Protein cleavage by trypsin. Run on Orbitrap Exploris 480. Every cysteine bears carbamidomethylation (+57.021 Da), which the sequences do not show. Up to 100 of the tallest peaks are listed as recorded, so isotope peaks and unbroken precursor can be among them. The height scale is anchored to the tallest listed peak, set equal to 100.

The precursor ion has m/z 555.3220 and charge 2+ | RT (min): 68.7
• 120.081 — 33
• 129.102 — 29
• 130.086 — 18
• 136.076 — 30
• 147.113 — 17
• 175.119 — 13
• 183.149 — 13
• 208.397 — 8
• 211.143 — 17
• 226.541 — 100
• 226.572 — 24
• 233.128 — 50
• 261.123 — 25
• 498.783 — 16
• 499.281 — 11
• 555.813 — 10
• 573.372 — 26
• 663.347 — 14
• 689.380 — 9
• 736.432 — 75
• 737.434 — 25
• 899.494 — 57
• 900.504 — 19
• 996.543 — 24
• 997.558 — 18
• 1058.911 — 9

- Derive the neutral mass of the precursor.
  Applying (m/z − 1.00728) × 2 yields 1108.629 Da.

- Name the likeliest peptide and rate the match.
  IPYYATLLR
Chance of being right: 0.99

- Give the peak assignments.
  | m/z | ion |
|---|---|
| 736.43 | y6 |
| 899.49 | y7 |
| 233.13 | internal-PY-CO |
| 136.08 | immonium Y |
| 573.37 | y5 |
| 737.43 | y6 isotope |
| 261.12 | internal-PY |
| 996.54 | y8 |
| 900.50 | y7 isotope |
| 211.14 | b2 |
| 498.78 | y8^2+ |
| 183.15 | a2 |
| 175.12 | y1 |
| 499.28 | y8^2+ isotope |

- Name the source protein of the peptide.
  MIF4G domain-containing protein (FOMPIDRAFT_1116698, S8FY88, Fomitopsis schrenkii), residues 92 to 100.

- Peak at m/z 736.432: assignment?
  The identity of the m/z 736.432 peak is y6: the last 6 residues (YATLLR), charge 1+.

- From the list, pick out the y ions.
  y1, y5, y6, y7 and y8.